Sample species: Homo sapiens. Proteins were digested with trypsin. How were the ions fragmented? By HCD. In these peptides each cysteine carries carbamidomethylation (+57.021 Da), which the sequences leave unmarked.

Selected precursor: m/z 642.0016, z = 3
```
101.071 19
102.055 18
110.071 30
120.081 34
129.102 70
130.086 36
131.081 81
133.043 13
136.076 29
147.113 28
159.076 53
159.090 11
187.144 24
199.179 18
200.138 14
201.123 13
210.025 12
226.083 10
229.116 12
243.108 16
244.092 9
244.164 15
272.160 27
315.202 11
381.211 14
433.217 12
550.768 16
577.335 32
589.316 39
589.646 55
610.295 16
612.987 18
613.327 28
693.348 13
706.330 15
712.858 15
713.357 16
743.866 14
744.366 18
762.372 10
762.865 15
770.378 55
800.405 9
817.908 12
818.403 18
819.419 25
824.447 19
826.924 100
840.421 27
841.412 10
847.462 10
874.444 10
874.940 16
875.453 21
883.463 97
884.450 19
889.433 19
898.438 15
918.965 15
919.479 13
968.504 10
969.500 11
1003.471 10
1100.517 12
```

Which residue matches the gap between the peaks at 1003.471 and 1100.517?
With a residue mass of 97.053, proline (P) matches the gap of 97.046.

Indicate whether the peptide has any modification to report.
No.

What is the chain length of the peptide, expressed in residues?
Peptide length = 17 residues.

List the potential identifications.
#1 SALIDRPAPYFERSSSK (prob. 99%)

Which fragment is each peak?
y1 147.113, y6 693.348, y7 840.421, y8 1003.471, y9 1100.517, y9++ 550.768, y12++ 712.858, y13++ 770.378, y14++ 826.924, y15++ 883.463, y16++ 918.965, y16+++ 612.987, b2 159.076, b3 272.160, b8 824.447, b16++ 889.433, y1-H2O 129.102, y1-NH3 130.086, y14-H2O++ 817.908, y14-NH3++ 818.403, y15-H2O++ 874.444, y15-NH3++ 874.940, a2 131.081, a3 244.164, int(ID-CO) 201.123, int(ID) 229.116, int(FER) 433.217, imm. E 102.055, imm. F 120.081, imm. Y 136.076, y16+++ M+1 613.327, y12++ M+1 713.357